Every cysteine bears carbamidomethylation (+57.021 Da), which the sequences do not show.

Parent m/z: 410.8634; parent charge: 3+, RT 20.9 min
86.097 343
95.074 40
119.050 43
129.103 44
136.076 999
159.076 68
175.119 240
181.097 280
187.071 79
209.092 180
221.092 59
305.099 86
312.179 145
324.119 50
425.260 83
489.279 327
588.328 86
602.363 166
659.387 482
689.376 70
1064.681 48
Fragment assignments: immonium L/I = 86.097, immonium Y = 136.076, int DA-CO = 159.076, y(1) = 175.119, int DA = 187.071, b(2)-H2O = 209.092, y(2) = 312.179, b(3)-H2O = 324.119, y(3) = 425.260, y(4) = 588.328, y(5) = 689.376
Suggested sequence: EPDAETYLHR
Confidence: 99%
Molecular formula: C53H79N15O19 | Precursor mass error: +0.6 ppm | Matched intensity: 60% | Cleavages seen: 5 of 9 | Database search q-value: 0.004 | From protein: RNA helicase (SMACR_03227, A0A8S8ZZ79) | Observed mass: 1229.568 Da

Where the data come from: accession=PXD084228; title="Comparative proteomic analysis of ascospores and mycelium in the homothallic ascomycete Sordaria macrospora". The sample originates from Sordaria macrospora. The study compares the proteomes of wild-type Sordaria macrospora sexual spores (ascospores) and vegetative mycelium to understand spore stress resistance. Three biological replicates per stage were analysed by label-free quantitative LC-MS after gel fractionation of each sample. Recorded for this sample: genotype: wild type; medium: SWG medium. enzyme=trypsin. Mass spectrometer Q Exactive HF, fragmentation HCD.